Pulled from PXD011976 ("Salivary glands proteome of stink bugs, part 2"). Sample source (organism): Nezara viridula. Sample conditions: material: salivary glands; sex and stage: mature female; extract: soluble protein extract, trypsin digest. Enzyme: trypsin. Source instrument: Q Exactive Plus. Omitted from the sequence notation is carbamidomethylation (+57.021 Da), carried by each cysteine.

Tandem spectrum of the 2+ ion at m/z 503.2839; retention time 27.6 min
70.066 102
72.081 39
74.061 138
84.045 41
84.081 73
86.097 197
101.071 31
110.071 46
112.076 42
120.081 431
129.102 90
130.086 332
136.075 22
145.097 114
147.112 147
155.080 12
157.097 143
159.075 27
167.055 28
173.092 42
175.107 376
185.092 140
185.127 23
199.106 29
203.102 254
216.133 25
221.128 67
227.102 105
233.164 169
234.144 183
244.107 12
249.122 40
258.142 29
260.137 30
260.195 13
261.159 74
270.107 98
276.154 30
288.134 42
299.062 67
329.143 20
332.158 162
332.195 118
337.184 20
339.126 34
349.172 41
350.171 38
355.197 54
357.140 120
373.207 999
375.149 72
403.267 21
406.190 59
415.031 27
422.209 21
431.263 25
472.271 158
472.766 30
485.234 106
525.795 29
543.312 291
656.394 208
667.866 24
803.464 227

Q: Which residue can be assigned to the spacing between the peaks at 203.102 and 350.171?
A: The interval measures 147.069 and matches phenylalanine (F), residue mass 147.068.

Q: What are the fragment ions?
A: {"y1 +K": 147.112, "y2 +E": 276.154, "y3 +P": 373.207, "y4 +V": 472.271, "y5 +A": 543.312, "y6 +I": 656.394, "y7 +F": 803.464, "b2 +TT": 203.102, "b3 +F": 350.171, "y1-H2O": 129.102, "y1-NH3": 130.086, "y2-H2O": 258.142, "y3-H2O": 355.197, "b2-H2O": 185.092, "b3-H2O": 332.158, "a1": 74.061, "a2": 175.107, "int IA": 185.127, "int PE-CO": 199.106, "int TF-CO": 221.128, "int PE": 227.102, "int FI-CO": 233.164, "int TF": 249.122, "int FI": 261.159, "int FIA": 332.195, "int FIAV": 431.263, "Imm-P": 70.066, "Imm-V": 72.081, "Imm-E-H2O": 84.045, "Imm-K-NH3": 84.081, "Imm-L/I": 86.097, "Imm-F": 120.081}

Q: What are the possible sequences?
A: TTFIAVPEK
How sure: confident, 99%

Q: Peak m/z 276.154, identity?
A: That peak, m/z 276.154, is y2: the last 2 residues (EK), charge 1+.

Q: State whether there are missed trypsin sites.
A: None.